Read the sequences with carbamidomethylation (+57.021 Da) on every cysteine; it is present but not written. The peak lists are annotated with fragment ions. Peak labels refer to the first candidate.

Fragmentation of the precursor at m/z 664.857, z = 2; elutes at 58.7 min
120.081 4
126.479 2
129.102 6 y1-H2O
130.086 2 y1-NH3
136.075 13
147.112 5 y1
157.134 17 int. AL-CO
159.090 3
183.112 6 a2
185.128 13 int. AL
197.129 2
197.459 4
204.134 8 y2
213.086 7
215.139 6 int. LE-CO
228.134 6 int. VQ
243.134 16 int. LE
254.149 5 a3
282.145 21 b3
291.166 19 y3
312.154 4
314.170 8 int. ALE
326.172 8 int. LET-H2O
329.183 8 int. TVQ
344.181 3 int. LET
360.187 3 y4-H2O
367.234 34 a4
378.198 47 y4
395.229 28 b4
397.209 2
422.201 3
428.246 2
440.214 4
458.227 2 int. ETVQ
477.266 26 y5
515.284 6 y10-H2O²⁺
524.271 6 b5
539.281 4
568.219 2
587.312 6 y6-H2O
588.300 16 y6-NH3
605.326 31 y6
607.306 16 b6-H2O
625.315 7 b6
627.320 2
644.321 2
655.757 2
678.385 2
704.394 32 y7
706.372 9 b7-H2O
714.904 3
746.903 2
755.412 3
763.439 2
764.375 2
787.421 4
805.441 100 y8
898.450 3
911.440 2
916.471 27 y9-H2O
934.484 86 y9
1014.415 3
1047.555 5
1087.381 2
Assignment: [-17.0265]-QVALETVQVSSGK
Probability: 0.99
Mods: cyclisation to pyroglutamate on the N-terminus; Chemical formula: C57H97N15O21; Calculated monoisotopic mass: 1327.6983 Da; Explained intensity: 87%; Cleavages seen: 10 of 12; Protein: Beta-mannosidase B (SMACR_01576, A0A8S8ZWR7); Protein positions: 236-248; Protein's organism: Sordaria macrospora; Residues the ladder does not order: Q1-A3

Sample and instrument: Derived from Sordaria macrospora. Recorded for this sample: strain: R19027 (wild type); genotype: wild type; genome: PRJNA391581; material: mycelium; time: 7 days; medium: BMM liquid medium; method: trypsin digestion, pH 8. The proteins underwent trypsin digestion.